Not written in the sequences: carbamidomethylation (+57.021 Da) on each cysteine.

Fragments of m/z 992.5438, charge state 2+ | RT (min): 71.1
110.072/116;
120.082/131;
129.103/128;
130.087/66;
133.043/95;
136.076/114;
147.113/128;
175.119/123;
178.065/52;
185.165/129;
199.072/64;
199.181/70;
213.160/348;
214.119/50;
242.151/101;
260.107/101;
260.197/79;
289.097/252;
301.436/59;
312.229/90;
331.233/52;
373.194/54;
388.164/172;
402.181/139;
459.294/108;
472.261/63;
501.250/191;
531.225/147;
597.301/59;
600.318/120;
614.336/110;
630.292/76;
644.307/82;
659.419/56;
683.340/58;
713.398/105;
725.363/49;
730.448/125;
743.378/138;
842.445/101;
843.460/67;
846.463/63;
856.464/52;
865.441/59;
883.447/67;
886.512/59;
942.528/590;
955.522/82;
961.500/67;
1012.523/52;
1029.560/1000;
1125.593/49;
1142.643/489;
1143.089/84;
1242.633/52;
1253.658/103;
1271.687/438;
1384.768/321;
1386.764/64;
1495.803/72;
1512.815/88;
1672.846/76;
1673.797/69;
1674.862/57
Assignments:
129.103: y1-H2O
130.087: y1-NH3
133.043: Imm-C(cam)
147.113: y1
185.165: a2
213.160: b2
242.151: int QL
260.107: int VC
260.197: y2
289.097: int CQ
312.229: b3
331.233: y3
373.194: int LVC
388.164: int VCQ
402.181: int CQL
459.294: y4
472.261: b4
501.250: int LVCQ
531.225: int CQLE
600.318: b5
713.398: b6
730.448: y7
842.445: b7
942.528: y9
955.522: b8
1012.523: y10-NH3
1029.560: y10
1142.643: y11
1253.658: y12-H2O
1271.687: y12
1384.768: y13
1495.803: y14-NH3
1512.815: y14
1672.846: y15
Peptide candidates:
1. VLVCQLEISPDASLQALK, near certain
Elemental formula: C87H150N22O28S
Monoisotopic mass: 1983.0711 Da
Mass error: +1.0 ppm
Matched intensity: 74%
Source protein: Ribokinase (rbks, Q6IQD5)
Species: Danio rerio
Neutral mass: 1983.073 Da

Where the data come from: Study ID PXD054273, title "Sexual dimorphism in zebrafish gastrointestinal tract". Source organism: Danio rerio. GI tract homogenized in 1% SDS with sonication; proteins run ~2 cm into 12% SDS-PAGE, in-gel reduction, alkylation and trypsin digestion; peptides extracted with formic acid/acetonitrile; label-free LC-MS/MS on Q Exactive HF. Sample details: material: gastrointestinal tract. Protein cleavage by trypsin. The instrument in this experiment was Q Exactive HF; ions were fragmented by HCD.